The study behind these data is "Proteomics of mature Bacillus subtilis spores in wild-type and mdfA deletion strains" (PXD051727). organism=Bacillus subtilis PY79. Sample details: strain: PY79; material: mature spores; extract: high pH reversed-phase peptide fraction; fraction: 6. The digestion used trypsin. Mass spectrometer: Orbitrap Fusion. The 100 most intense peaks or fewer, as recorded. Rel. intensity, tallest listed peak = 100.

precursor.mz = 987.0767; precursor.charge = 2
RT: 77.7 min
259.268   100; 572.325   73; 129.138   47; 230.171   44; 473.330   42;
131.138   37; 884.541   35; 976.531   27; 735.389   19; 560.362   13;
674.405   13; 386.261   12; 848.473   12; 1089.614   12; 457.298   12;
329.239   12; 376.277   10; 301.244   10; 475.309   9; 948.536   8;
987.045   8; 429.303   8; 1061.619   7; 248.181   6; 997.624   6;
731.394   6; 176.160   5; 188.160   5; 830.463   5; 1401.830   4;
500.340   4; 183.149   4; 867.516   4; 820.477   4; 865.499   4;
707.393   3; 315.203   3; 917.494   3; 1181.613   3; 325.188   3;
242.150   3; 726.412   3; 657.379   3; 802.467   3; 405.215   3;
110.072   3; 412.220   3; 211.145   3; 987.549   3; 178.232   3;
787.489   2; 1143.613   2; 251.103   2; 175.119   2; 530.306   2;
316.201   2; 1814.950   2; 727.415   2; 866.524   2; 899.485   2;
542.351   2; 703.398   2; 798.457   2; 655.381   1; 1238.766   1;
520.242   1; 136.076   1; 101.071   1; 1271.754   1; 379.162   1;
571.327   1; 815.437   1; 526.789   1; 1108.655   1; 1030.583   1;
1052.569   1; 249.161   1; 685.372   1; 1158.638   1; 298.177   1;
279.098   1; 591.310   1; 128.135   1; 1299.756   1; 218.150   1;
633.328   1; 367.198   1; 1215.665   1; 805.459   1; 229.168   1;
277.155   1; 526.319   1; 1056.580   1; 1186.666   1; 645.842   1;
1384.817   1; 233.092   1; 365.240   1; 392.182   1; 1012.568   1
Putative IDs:
1. (tmt)-VGAN(deam)YLQLPINSPK(tmt) (99%)
Mods: a TMT 6/10/11-plex tag on the N-terminus, deamidation on N4 and a TMT 6/10/11-plex tag on K14
Chemical formula: C85[13C]8H151N19[15N]2O25
Calculated monoisotopic mass: 1972.1399 Da
Mass error: -0.5 ppm
Bonds covered: 13 of 13
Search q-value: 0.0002
Identified fragments: 101.071 imm(Q); 128.135 reporter ion; 129.138 reporter ion; 131.138 reporter ion; 136.076 imm(Y); 183.149 int LP-CO; 211.145 int LP; 230.171 whole tag; 242.150 int LQ; 249.161 int YL-CO; 251.103 int N(deam)Y-CO; 277.155 int YL; 279.098 int N(deam)Y; 301.244 a1; 325.188 int PIN; 329.239 b1; 376.277 y1; 386.261 b2; 392.182 int N(deam)YL; 405.215 int YLQ; 412.220 int PINS; 429.303 a3; 457.298 b3; 473.330 y2; 520.242 int N(deam)YLQ; 542.351 y3-H2O; 560.362 y3; 572.325 b4; 657.379 y4-NH3; 674.405 y4; 707.393 a5; 735.389 b5; 787.489 y5; 820.477 a6; 830.463 b6-H2O; 848.473 b6; 866.524 y6-H2O; 867.516 y6-NH3; 884.541 y6; 948.536 a7; 976.531 b7; 997.624 y7; 1061.619 a8; 1089.614 b8; 1108.655 y8-NH3; 1186.666 b9; 1238.766 y9; 1271.754 a10; 1299.756 b10; 1384.817 y10-NH3; 1401.830 y10